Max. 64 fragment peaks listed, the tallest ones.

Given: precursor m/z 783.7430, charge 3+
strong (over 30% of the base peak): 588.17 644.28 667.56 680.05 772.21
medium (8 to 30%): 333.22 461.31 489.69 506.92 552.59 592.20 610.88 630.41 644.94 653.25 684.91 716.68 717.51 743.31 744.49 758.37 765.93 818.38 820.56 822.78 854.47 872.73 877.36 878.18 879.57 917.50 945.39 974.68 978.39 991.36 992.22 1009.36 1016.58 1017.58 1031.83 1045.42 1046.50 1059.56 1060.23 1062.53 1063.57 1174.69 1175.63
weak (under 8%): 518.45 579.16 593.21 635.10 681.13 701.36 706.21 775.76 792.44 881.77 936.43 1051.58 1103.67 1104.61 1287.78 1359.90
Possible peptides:
  [TMT6plex]-ESALLTC[Carbamidomethyl]VALANGDLMQTGR [0.99]
Calculated monoisotopic mass: 2348.2031 Da | Precursor error: +1.7 ppm | Backbone bonds with an ion: 13 of 19 | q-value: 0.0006 | Protein's organism: Paratrimastix pyriformis | Order not fixed by the main ion series: E1-L4, T6-V8, G19-R20
Peaks accounted for:
y3	333.22
y4	461.31
y11^2	588.17
y5	592.20
y5 M+1	593.21
b4	630.41
b10^2	644.28
b11^2	680.05
b5	743.31
y7	820.56
b14^2	822.78
y8	877.36
y8 M+1	878.18
b15^2	879.57
b16^2	945.39
y9	991.36
y9 M+1	992.22
b17^2	1009.36
b18^2	1059.56
y10	1062.53
y10 M+1	1063.57
b8	1103.67
b9	1174.69
y11	1175.63
b10	1287.78

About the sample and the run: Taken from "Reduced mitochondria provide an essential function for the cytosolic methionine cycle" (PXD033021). This sample is of Paratrimastix pyriformis origin. Experimental condition: material: cells; tmt channels: differential centrifugation subcellular fractions (LOPIT). Protein digestion was performed with trypsin. For these measurements the instrument was Orbitrap Fusion and fragmentation was done by CID. MS2 resolution: low (0.5 m/z tolerance).